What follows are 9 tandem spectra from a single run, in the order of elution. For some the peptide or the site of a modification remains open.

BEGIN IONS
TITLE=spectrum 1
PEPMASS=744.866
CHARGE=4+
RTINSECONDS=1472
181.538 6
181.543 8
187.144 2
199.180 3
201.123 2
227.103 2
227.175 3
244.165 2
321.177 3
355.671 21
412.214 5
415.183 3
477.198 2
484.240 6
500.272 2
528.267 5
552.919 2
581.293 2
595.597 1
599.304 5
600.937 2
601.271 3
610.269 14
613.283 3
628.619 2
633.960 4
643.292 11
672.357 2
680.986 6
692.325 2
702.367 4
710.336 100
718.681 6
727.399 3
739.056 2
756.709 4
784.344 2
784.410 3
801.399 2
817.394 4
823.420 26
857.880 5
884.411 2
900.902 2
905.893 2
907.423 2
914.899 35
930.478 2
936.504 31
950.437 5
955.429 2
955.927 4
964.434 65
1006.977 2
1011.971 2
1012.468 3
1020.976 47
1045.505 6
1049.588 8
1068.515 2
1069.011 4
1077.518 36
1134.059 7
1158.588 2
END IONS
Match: N[Deamidated]GPDTERLPTSHTC[Carbamidomethyl]FNVLLLPEYSSK
Estimated probability: 0.75
Marked peaks:
199.180	LL-CO internal
227.103	PE internal
227.175	LL internal
321.177	y3
355.671	y6 2+
412.214	y7 2+
477.198	PEYS internal
484.240	y4
610.269	b16 3+
613.283	y5
643.292	b17 3+
680.986	b18 3+
692.325	y6-H2O
710.336	y6
718.681	b19 3+
784.344	b14 2+
823.420	y7
857.880	b15 2+
884.411	b8
905.893	b16-H2O 2+
914.899	b16 2+
936.504	y8
955.429	b17-H2O 2+
955.927	b17-NH3 2+
964.434	b17 2+
1011.971	b18-H2O 2+
1012.468	b18-NH3 2+
1020.976	b18 2+
1049.588	y9
1068.515	b19-H2O 2+
1069.011	b19-NH3 2+
1077.518	b19 2+
1134.059	b20 2+

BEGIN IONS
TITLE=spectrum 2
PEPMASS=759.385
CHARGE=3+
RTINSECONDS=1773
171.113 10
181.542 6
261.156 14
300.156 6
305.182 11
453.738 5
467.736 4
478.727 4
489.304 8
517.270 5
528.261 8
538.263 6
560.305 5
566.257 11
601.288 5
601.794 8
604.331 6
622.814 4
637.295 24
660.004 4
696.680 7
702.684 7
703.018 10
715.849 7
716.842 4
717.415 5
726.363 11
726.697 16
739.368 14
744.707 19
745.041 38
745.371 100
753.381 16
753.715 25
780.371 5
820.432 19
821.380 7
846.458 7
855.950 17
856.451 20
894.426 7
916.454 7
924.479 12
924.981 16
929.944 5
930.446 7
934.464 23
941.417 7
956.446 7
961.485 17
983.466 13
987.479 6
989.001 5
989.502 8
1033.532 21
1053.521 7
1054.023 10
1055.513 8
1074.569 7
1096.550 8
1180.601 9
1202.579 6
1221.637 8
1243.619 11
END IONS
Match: VAEEHAPSIVFIDEIDAIGTK with a sodium ion in place of a proton (+21.982 Da); the site is not settled
Estimated probability: 0.90
Species: Homo sapiens
Marked peaks:
171.113	b2
300.156	b3
305.182	y3
467.736	b9 2+
489.304	y5
517.270	b10 2+
538.263	a5
566.257	b5
604.331	y6
637.295	b6
702.684	y19 3+
703.018	y19 3+ iso1
715.849	b13 2+
717.415	y7
726.363	y20 3+
726.697	y20 3+ iso1
753.381	precursor-H2O 3+
753.715	precursor-NH3 3+
780.371	b14 2+
820.432	y15 2+
821.380	b8
846.458	y8
855.950	y16 2+
856.451	y16 2+ iso1
894.426	b16 2+
916.454	b9-H2O
924.479	y17 2+
924.981	y17 2+ iso1
929.944	b17 2+
930.446	b17 2+ iso1
934.464	b9
983.466	y9
989.001	y18 2+
989.502	y18 2+ iso1
1033.532	b10
1053.521	y19 2+
1054.023	y19 2+ iso1
1096.550	y10
1180.601	b11
1243.619	y11

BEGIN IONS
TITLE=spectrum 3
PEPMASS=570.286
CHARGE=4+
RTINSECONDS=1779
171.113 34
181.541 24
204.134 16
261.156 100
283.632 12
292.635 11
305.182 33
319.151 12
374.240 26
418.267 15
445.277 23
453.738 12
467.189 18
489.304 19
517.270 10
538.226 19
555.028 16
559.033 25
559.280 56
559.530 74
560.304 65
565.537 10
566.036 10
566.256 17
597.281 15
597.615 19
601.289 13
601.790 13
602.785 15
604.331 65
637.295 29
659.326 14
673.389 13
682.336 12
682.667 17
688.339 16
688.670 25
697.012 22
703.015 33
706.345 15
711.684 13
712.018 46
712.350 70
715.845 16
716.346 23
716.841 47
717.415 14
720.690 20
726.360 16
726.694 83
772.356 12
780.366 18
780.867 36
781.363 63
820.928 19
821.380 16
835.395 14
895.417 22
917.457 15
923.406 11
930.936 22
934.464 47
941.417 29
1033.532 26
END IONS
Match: unassigned

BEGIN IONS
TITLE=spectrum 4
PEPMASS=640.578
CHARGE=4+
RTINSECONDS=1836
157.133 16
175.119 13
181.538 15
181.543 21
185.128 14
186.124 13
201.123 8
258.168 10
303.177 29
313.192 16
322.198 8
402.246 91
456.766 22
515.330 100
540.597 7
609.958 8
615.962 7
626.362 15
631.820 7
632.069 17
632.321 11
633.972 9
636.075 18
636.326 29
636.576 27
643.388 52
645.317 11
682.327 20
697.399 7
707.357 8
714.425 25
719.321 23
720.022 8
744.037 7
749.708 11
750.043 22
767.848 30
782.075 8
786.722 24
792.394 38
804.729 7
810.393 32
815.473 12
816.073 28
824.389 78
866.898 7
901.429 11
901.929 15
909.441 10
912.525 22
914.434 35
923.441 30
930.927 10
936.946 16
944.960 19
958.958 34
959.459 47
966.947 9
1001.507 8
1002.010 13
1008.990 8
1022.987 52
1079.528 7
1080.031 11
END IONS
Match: LAQQYYLVYQEPIPTAQLVQR plus a calcium ion in place of two protons (+37.947 Da), site not determined
Estimated probability: 0.90
Species: Homo sapiens
Marked peaks:
157.133	a2
175.119	y1
185.128	b2
258.168	y4 2+
303.177	y2
322.198	y5 2+
402.246	y3
456.766	y8 2+
515.330	y4
626.362	y5-NH3
636.075	precursor-H2O 4+
636.326	precursor-NH3 4+
636.576	precursor-NH3 4+ iso1
643.388	y5
697.399	y6-NH3
714.425	y6
815.473	y7
912.525	y8

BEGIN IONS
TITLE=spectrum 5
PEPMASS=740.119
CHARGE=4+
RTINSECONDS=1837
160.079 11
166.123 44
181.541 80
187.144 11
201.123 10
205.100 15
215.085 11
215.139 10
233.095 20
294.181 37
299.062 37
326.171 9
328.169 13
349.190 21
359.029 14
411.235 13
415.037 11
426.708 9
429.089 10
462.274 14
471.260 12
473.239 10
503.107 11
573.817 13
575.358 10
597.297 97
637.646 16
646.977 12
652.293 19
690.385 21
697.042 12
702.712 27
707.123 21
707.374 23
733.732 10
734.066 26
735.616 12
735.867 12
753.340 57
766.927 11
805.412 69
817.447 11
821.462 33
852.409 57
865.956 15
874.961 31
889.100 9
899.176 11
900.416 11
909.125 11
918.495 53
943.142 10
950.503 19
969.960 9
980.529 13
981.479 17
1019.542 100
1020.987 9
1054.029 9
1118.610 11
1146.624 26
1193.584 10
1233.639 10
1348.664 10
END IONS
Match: RIFQIHTSRM[Oxidation]TLADDVTLDDLIMAK, carrying a calcium ion in place of two protons (+37.947 Da) at an undetermined site
Estimated probability: 0.40
Marked peaks:
201.123	y2-NH3
349.190	y3
462.274	y4
473.239	DLIM internal
575.358	y5
646.977	b16 3+
690.385	y6
735.616	precursor-H2O 4+
735.867	precursor-NH3 4+
805.412	y7
918.495	y8
969.960	b16 2+
1019.542	y9
1118.610	y10
1233.639	y11

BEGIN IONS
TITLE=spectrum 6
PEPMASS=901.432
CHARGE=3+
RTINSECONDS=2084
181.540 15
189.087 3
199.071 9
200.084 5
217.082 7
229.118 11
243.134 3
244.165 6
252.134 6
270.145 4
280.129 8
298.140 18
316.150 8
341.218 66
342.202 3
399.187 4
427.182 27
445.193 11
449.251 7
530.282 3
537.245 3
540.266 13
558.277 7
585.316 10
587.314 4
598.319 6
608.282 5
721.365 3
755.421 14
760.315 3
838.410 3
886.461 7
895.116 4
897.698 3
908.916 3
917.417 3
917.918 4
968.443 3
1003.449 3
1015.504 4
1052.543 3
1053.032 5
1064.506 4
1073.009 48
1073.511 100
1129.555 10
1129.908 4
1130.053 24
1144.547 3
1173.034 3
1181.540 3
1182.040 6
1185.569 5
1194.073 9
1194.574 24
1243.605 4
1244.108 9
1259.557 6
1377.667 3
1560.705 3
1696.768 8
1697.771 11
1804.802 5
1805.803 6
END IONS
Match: ESVELPLTHPEYYEEM[Oxidation]GIK[Succinyl]PPK
Estimated probability: 0.80
Marked peaks:
189.087	a2
199.071	b2-H2O
217.082	b2
229.118	VE internal
243.134	EL internal
244.165	y2
298.140	b3-H2O
316.150	b3
341.218	y3
342.202	IK[Succinyl] internal
427.182	b4-H2O
445.193	b4
449.251	PLTH internal
530.282	a5
540.266	b5-H2O
558.277	b5
886.461	y7
908.916	b15 2+
917.417	y14 2+
917.918	y14 2+ iso1
1015.504	y8
1064.506	y17-NH3 2+
1073.009	y17 2+
1073.511	y17 2+ iso1
1129.555	y18 2+
1130.053	y18 2+ iso1
1144.547	y9
1173.034	b19-NH3 2+
1181.540	b19 2+
1182.040	b19 2+ iso1
1185.569	y19-NH3 2+
1194.073	y19 2+
1194.574	y19 2+ iso1
1243.605	y20 2+
1244.108	y20 2+ iso1
1377.667	b12-H2O
1696.768	y13
1697.771	y13 iso1

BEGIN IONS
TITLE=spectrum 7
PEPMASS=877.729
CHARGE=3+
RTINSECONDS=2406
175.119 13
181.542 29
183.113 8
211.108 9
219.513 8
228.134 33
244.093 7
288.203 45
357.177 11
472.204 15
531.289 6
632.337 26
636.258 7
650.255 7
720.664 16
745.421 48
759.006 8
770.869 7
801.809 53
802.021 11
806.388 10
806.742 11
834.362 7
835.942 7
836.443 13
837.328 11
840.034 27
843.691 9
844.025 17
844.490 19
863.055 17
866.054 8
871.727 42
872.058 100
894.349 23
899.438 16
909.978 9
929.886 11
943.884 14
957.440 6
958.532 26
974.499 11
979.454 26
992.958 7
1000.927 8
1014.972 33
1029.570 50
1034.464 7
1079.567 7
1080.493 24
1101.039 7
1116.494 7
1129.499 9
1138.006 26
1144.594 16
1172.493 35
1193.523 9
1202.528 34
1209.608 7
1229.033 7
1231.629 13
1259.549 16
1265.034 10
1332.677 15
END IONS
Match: no peptide assigned

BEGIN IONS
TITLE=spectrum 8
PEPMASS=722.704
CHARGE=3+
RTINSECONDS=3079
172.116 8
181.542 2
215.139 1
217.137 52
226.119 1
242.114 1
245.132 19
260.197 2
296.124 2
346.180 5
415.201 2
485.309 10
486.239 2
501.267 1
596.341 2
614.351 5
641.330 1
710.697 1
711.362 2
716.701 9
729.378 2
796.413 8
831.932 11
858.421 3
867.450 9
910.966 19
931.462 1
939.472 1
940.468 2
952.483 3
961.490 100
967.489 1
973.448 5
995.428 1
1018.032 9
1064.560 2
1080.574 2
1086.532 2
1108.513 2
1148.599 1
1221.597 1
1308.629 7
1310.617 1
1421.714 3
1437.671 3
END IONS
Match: MITSAAGIISLLDEDEPQLK, carrying a sodium ion in place of a proton (+21.982 Da) at an undetermined site
Estimated probability: 0.90
Species: Homo sapiens
Marked peaks:
215.139	IT internal
217.137	a2
226.119	PQ internal
245.132	b2
260.197	y2
346.180	b3
415.201	b4-H2O
485.309	y4
486.239	b5-H2O
596.341	y5-H2O
614.351	y5
641.330	y18 3+
711.362	y12 2+
716.701	precursor-H2O 3+
729.378	y6
796.413	y14 2+
831.932	y15 2+
858.421	y7
867.450	y16 2+
910.966	y17 2+
952.483	y18-H2O 2+
961.490	y18 2+
995.428	y8
1018.032	y19 2+
1108.513	y9
1221.597	y10
1308.629	y11
1421.714	y12

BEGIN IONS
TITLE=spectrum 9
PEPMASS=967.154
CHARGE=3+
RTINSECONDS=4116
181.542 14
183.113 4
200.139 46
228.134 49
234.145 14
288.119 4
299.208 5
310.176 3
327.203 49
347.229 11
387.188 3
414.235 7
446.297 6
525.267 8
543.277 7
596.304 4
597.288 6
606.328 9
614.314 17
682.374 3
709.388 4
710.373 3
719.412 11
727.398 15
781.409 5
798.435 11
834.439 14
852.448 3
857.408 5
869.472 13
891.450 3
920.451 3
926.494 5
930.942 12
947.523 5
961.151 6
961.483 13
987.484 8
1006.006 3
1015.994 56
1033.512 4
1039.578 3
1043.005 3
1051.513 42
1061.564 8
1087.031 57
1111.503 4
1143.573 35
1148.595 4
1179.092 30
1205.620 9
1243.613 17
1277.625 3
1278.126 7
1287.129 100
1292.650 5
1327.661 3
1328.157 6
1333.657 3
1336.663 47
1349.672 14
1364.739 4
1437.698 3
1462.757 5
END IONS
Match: NLVSEAIAAGIFNDLGSGSNIDLC[Carbamidomethyl]VISK, carrying a sodium ion in place of a proton (+21.982 Da) at an undetermined site
Estimated probability: 0.90
Species: Homo sapiens
Marked peaks:
200.139	a2
228.134	b2
234.145	y2
288.119	SEA internal
299.208	a3
310.176	b3-NH3
327.203	b3
347.229	y3
387.188	VSEA internal
414.235	b4
446.297	y4
525.267	b5-H2O
543.277	b5
596.304	b6-H2O
597.288	b6-NH3
606.328	y5
614.314	b6
709.388	b7-H2O
710.373	b7-NH3
719.412	y6
727.398	b7
781.409	b8-NH3
798.435	b8
834.439	y7
852.448	b9-NH3
857.408	y16 2+
869.472	b9
891.450	y26 3+
926.494	b10
930.942	y17 2+
947.523	y8
961.151	precursor-H2O 3+
961.483	precursor-NH3 3+
987.484	y18 2+
1015.994	y19 2+
1039.578	b11
1043.005	y20-NH3 2+
1051.513	y20 2+
1061.564	y9
1087.031	y21 2+
1143.573	y22 2+
1148.595	y10
1179.092	y23 2+
1205.620	y11
1243.613	y24 2+
1278.126	y25-H2O 2+
1287.129	y25 2+
1292.650	y12
1327.661	y26-H2O 2+
1328.157	y26-NH3 2+
1336.663	y26 2+
1349.672	y13
1437.698	b14
1462.757	y14

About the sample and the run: Taxon: Homo sapiens. Experimental condition: treatment: in situ SDA crosslinking with UV; fraction: SEC fraction 5. Proteins were proteolysed with trypsin. Instrument | Orbitrap Eclipse.